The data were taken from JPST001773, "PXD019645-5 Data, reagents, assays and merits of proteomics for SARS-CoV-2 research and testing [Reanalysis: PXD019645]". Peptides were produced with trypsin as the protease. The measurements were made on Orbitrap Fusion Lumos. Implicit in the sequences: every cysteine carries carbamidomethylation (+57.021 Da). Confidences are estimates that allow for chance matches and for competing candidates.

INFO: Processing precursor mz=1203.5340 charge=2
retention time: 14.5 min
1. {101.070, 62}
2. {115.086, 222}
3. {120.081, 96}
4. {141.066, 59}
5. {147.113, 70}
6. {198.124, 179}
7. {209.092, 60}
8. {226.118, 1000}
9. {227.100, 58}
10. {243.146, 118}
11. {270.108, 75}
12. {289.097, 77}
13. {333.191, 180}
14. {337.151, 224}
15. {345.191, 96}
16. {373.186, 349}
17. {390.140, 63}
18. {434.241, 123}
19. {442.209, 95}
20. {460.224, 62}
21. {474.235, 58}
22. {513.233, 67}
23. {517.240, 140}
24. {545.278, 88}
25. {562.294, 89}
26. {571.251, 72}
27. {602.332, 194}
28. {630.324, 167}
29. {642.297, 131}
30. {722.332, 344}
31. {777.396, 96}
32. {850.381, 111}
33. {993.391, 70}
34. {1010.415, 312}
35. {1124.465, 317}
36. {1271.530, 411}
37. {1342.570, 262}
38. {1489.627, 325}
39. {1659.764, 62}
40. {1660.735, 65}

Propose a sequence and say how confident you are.
ASEPQFSGLFAFNCQCQTWK
Confidence: 99%

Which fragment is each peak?
immonium Q: 101.070
immonium F: 120.081
b2-H2O: 141.066
y1: 147.113
internal PQ-CO: 198.124
internal PQ: 226.118
b3-H2O: 270.108
internal CQ: 289.097
y2: 333.191
internal PQF: 373.186
y3: 434.241
b5: 513.233
internal PQFSG: 517.240
y4-NH3: 545.278
y4: 562.294
internal PQFSGL: 630.324
b6-H2O: 642.297
y5: 722.332
y6: 850.381
y7-NH3: 993.391
y7: 1010.415
y8: 1124.465
y9: 1271.530
y10: 1342.570
y11: 1489.627
y13: 1659.764

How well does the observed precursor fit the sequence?
From the calculated m/z, 1203.5357, an error of -1.4 ppm follows.